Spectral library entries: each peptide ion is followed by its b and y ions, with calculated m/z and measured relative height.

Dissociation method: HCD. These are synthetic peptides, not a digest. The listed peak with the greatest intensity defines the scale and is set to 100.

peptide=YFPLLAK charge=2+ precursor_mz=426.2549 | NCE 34
147.113 , 36.3 y1
218.150 , 47.4 y2
271.189 , 17.0 y5^2
311.139 , 11.1 b2
331.234 , 74.6 y3
408.192 , 9.9 b3
444.318 , 31.1 y4
541.371 , 100.0 y5
688.439 , 7.1 y6

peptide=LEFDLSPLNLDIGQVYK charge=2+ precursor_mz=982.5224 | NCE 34
147.113 , 10.0 y1
243.134 , 65.9 b2
310.176 , 17.6 y2
390.202 , 6.8 b3
409.245 , 9.4 y3
505.229 , 25.9 b4
537.303 , 5.5 y4
594.325 , 40.2 y5
618.313 , 3.5 b5
630.353 , 5.7 y11^2
673.869 , 1.2 y12^2
705.345 , 6.0 b6
707.409 , 34.4 y6
822.436 , 27.1 y7
915.482 , 1.4 b8
935.520 , 15.3 y8
1049.563 , 26.5 y9
1162.647 , 9.0 y10
1259.699 , 100.0 y11
1346.731 , 43.3 y12
1459.816 , 6.8 y13
1574.842 , 5.6 y14
1721.911 , 1.7 y15

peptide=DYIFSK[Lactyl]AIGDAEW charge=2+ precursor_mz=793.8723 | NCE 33
205.097 , 97.4 y1
279.098 , 100.0 b2
334.140 , 8.9 y2
392.182 , 64.6 b3
539.250 , 9.2 b4
577.225 , 5.5 y5
626.282 , 6.8 b5
690.309 , 8.2 y6
826.398 , 15.6 b6
897.435 , 34.7 b7

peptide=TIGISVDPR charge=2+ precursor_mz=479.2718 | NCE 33
175.119 , 12.1 y1
215.139 , 12.3 b2
272.172 , 100.0 y2
385.245 , 0.4 b4
387.199 , 1.1 y3
486.267 , 0.5 y4
571.345 , 0.2 b6
573.299 , 9.0 y5
686.372 , 1.8 b7
686.383 , 1.8 y6
743.405 , 35.3 y7
856.489 , 0.5 y8

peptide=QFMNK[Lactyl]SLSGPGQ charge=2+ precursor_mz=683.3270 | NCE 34
147.076 , 47.1 y1
204.098 , 26.3 y2
276.134 , 10.3 b2
301.151 , 100.0 y3
358.172 , 41.7 y4
404.687 , 1.8 b6^2
407.175 , 6.9 b3
423.222 , 2.6 y8^2
445.204 , 17.3 y5
521.218 , 5.1 b4
558.288 , 3.7 y6
645.320 , 4.4 y7
721.334 , 4.3 b5
808.366 , 5.4 b6
921.450 , 3.4 b7
1008.482 , 2.2 b8
1065.503 , 4.2 b9

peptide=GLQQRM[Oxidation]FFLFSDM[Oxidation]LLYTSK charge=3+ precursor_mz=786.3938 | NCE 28
147.113 , 13.0 y1
171.113 , 9.0 b2
234.145 , 25.0 y2
299.171 , 6.0 b3
335.193 , 49.0 y3
365.687 , 1.0 b6^2
436.233 , 2.0 y7^2
439.221 , 18.0 b7^2
493.747 , 3.0 y8^2
498.256 , 75.0 y4
512.755 , 64.0 b8^2
569.297 , 48.0 b9^2
583.331 , 7.0 b5
610.797 , 25.0 y10^2
611.340 , 38.0 y5
642.832 , 15.0 b10^2
667.339 , 6.0 y11^2
686.348 , 6.0 b11^2
730.366 , 14.0 b6
743.861 , 10.0 b12^2
817.379 , 16.0 b13^2
871.459 , 21.0 y7
873.921 , 8.0 b14^2
877.435 , 24.0 b7
930.463 , 5.0 b15^2
965.976 , 3.0 y15^2
986.486 , 41.0 y8
1024.503 , 53.0 b8
1030.005 , 9.0 y16^2
1062.518 , 5.0 b17^2
1073.518 , 100.0 y9
1094.034 , 8.0 y17^2
1137.587 , 56.0 b9
1220.587 , 77.0 y10
1284.656 , 13.0 b10
1333.671 , 25.0 y11

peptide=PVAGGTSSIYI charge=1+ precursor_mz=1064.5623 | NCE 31
197.128 , 56.5 b2
268.166 , 73.9 b3
295.165 , 21.7 y2
325.187 , 37.0 b4
382.208 , 43.5 b5
483.256 , 50.0 b6
570.288 , 56.5 b7
657.320 , 100.0 b8
770.404 , 58.7 b9
868.441 , 6.5 y9
933.468 , 28.3 b10